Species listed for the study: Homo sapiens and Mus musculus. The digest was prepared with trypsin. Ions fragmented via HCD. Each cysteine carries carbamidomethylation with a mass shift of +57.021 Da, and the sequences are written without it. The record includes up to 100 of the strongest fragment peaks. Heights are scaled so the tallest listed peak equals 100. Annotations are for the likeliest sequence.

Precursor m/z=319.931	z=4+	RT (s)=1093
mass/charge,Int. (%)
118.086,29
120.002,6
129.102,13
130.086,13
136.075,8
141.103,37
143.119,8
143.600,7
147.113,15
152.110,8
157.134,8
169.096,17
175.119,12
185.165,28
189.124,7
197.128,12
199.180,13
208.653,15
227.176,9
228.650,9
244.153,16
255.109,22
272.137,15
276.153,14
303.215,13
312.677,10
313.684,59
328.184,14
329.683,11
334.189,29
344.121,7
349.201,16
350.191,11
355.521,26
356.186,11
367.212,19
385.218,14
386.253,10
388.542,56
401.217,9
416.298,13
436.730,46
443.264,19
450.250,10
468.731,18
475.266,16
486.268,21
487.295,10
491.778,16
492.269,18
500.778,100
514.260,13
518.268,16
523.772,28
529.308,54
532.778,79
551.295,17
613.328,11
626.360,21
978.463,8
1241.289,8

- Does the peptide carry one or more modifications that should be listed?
  Yes. Modification entry: oxidation on M8.

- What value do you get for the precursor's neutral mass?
  Mass (neutral) 1275.695 Da, computed as (m/z − 1.00728) × 4.

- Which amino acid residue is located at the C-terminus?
  Lysine, symbol K.

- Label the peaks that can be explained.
  y8-CH4SO++	500.78
y8++	532.78
y9+++	388.54
y8-H2O++	523.77
a2	185.17
y8+++	355.52
y7-CH4SO++	443.26
y4	551.30
y4-CH4SO++	244.15
y7++	475.27
y1	147.11
b3	328.18
internal-DRL	385.22
y4++	276.15
y2	303.22
y1-H2O	129.10
y1-NH3	130.09
internal-DRLE	514.26
y4-CH4SO	487.30
y3	450.25
y3-CH4SO	386.25
y2++	152.11
y2-NH3++	143.60

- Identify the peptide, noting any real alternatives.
    LVDRLETM(+15.99)RK [very high]

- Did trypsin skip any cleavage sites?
  2, on the C-terminal side of R4 and R9.

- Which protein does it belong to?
  Rabphilin-3A (Rph3a, P47708, Mus musculus), residues 75 to 84.

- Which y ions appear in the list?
  y1, y2, y3, y4, y7, y8 and y9.